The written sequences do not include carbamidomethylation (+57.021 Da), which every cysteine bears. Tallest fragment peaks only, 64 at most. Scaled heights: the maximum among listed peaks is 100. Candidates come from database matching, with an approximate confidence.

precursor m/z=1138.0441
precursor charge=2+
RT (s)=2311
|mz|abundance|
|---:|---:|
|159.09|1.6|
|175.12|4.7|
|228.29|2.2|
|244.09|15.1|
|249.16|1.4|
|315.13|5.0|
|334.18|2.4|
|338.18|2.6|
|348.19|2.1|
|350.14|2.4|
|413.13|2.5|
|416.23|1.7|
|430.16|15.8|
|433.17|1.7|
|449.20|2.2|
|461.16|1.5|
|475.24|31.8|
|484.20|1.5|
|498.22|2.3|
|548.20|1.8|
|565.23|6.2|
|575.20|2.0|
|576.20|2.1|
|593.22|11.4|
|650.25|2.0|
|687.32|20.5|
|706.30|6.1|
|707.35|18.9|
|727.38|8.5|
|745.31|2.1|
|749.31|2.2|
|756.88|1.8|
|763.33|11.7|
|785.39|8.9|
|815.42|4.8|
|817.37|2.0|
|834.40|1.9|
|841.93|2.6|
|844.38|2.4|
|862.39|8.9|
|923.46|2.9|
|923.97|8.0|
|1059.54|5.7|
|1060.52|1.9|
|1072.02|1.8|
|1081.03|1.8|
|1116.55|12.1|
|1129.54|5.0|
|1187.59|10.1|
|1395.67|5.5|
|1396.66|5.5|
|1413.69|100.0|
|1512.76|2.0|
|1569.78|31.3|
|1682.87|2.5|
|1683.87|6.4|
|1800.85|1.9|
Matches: {"DQADYIGVPEAGPFKPDHYR": "99%"}
Formula: C103H147N27O32 | Explained intensity: 87% | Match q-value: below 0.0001 | Species: Caulobacter vibrioides | Neutral mass: 2274.074 Da | Order not shown by the fragments: D1-Q2, P9-E10, P13-F14, P16-D17
Assignments:
175.12 y1
338.18 y2
475.24 y3
687.32 y5
815.42 y6
1059.54 y8
1116.55 y9
1187.59 y10
1413.69 y12
707.35 y12(2+)
1512.76 y13
756.88 y13(2+)
1569.78 y14
785.39 y14(2+)
1682.87 y15
841.93 y15(2+)
923.46 y16(2+)
244.09 b2
315.13 b3
430.16 b4
593.22 b5
706.30 b6
763.33 b7
862.39 b8
1800.85 b17
1395.67 y12-H2O
1396.66 y12-NH3
1072.02 y19-NH3(2+)
413.13 b4-NH3
575.20 b5-H2O
745.31 b7-H2O
844.38 b8-H2O
834.40 b16-H2O(2+)
565.23 a5
1129.54 precursor-NH3(2+)
334.18 internal YIG
449.20 internal DYIG

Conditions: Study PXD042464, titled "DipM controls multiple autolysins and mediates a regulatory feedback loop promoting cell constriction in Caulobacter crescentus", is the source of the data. This one is from Caulobacter vibrioides. Formaldehyde-crosslinked cells grown in M2G with xylose were lysed (French press, Triton X-100), anti-FLAG magnetic bead pull-down, on-bead trypsin digestion, C18 cleanup, LC-MS/MS on Q Exactive Plus. Recorded for this sample: strain: NA1000 derivative; material: cells; extract: anti-FLAG co-immunoprecipitation after formaldehyde crosslinking. Proteolysis: trypsin. Instrument used: Q Exactive Plus. Fragmentation used: HCD.